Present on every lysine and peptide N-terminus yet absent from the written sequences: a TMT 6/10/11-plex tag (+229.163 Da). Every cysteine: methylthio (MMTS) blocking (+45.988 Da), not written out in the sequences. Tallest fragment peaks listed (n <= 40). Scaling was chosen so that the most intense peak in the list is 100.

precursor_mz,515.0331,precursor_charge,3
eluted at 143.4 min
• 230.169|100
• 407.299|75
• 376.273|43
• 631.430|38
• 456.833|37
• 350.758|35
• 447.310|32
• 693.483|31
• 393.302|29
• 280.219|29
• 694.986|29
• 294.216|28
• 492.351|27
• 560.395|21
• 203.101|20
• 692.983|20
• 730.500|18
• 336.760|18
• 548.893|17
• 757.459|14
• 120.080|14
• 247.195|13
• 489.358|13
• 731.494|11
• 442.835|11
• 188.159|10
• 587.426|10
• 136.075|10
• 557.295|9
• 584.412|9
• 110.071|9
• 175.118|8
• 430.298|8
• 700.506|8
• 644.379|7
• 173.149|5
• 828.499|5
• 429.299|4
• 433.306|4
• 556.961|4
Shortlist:
1. KLLVALAK | 0.99
Elemental formula: C65[13C]12H138N13[15N]3O15 | Bonds covered: 7 of 7 | Taxon: Rattus norvegicus
Interpreted peaks: 376.273 is y1, 447.310 is y2, 560.395 is y3, 631.430 is y4, 730.500 is y5, 587.426 is b1, 294.216 is b1 2+, 700.506 is b2, 350.758 is b2 2+, 407.299 is b3 2+, 456.833 is b4 2+, 492.351 is b5 2+, 548.893 is b6 2+, 584.412 is b7 2+, 429.299 is y2-H2O, 230.169 is cleaved tag

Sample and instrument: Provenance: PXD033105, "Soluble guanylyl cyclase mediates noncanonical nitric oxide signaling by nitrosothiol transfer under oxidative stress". Species in the dataset: Mus musculus and Rattus norvegicus. The peptides result from digestion with trypsin. These spectra were measured on Q Exactive HF.